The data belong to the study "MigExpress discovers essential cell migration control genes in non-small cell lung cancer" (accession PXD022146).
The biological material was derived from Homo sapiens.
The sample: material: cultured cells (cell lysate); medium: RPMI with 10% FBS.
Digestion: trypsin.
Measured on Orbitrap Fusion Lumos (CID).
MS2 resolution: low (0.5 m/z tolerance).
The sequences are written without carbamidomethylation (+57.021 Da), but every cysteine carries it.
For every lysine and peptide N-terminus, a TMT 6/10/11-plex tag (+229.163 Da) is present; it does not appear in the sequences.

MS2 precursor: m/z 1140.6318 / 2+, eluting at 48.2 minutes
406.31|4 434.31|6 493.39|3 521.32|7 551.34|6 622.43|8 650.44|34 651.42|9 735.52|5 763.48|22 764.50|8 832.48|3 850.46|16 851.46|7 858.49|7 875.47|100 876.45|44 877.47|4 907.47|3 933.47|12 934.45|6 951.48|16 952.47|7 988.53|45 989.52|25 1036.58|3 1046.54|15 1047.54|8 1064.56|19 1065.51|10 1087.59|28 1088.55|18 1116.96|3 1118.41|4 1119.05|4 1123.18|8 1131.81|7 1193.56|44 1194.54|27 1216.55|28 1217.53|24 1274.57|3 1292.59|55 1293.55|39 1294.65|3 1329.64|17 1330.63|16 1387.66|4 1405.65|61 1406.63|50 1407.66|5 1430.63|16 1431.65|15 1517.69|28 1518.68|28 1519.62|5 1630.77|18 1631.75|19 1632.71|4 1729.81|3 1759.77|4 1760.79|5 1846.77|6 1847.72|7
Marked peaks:
y4: 551.34
y7: 875.47
y8: 988.53
y9: 1087.59
y10: 1216.55
y11: 1329.64
y12: 1430.63
y13: 1517.69
y15: 1759.77
y16: 1846.77
b2: 434.31
b3: 521.32
b5: 763.48
b6: 850.46
b7: 951.48
b8: 1064.56
b9: 1193.56
b10: 1292.59
b11: 1405.65
b14: 1729.81
y7-NH3: 858.49
b6-H2O: 832.48
b7-H2O: 933.47
b8-H2O: 1046.54
b10-H2O: 1274.57
b11-H2O: 1387.66
a2: 406.31
a3: 493.39
a4: 622.43
a5: 735.52
a8: 1036.58
y5 or b4: 650.44
y14 or b13: 1630.77
b5 isotope: 764.50
b6 isotope: 851.46
y7 isotope: 876.45
b7-H2O isotope: 934.45
b7 isotope: 952.47
y8 isotope: 989.52
b8-H2O isotope: 1047.54
b8 isotope: 1065.51
y9 isotope: 1088.55
b9 isotope: 1194.54
y10 isotope: 1217.53
b10 isotope: 1293.55
y11 isotope: 1330.63
b11 isotope: 1406.63
y12 isotope: 1431.65
y13 isotope: 1518.68
y15 isotope: 1760.79
y16 isotope: 1847.72
ID: GFSELSTLEVLPQVYNVR (99%)
PTMs: only the fixed ones
Formula: C101[13C]4H167N24[15N]O31
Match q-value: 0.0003
Source protein: tRNA (adenine(58)-N(1))-methyltransferase catalytic subunit TRMT61A (TRMT61A, Q96FX7)
Residues: 224-241
Neutral mass: 2279.249 Da